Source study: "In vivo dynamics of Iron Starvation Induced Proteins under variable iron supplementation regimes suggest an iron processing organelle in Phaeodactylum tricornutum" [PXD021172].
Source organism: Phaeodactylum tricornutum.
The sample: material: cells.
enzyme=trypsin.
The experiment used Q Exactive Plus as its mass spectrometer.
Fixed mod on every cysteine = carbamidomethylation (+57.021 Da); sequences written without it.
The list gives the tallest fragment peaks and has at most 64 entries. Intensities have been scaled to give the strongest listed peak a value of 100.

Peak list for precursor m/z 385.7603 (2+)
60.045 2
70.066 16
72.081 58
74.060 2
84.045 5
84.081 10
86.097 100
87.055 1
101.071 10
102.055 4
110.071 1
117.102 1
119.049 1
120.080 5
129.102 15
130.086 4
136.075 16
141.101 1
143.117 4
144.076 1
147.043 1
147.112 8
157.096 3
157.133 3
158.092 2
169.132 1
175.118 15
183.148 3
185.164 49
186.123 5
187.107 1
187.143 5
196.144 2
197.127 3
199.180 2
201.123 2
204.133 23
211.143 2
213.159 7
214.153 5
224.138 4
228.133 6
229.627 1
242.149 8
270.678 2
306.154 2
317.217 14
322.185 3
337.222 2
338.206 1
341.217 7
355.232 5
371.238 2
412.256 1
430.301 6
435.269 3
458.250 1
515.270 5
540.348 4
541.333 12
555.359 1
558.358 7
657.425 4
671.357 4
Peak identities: 147.112 is y(1) +K; 204.133 is y(2) +G; 317.217 is y(3) +I; 430.301 is y(4) +L; 558.358 is y(5) +Q; 657.425 is y(6) +V; 213.159 is b(2) +LV; 341.217 is b(3) +Q; 129.102 is y(1)-H2O; 130.086 is y(1)-NH3; 186.123 is y(2)-H2O; 187.107 is y(2)-NH3; 541.333 is y(5)-NH3; 185.164 is a(2); 214.153 is int. QL-CO; 228.133 is int. VQ; 242.149 is int. QL; 355.232 is int. QLI; 412.256 is int. QLIG; 72.081 is imm(V); 84.045 is imm(Q-NH3); 84.081 is imm(K-NH3); 86.097 is imm(L/I); 101.071 is imm(Q)
Best candidate: LVQLIGK
Posterior probability: 0.99
Lower-ranked matches: none found
Chemical formula: C36H67N9O9 | Calculated mass: 769.5062 Da | Explained intensity: 73% | Bond coverage: 6 of 6 | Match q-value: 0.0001 | Organism: Phaeodactylum tricornutum | Residues whose order the peaks leave open: none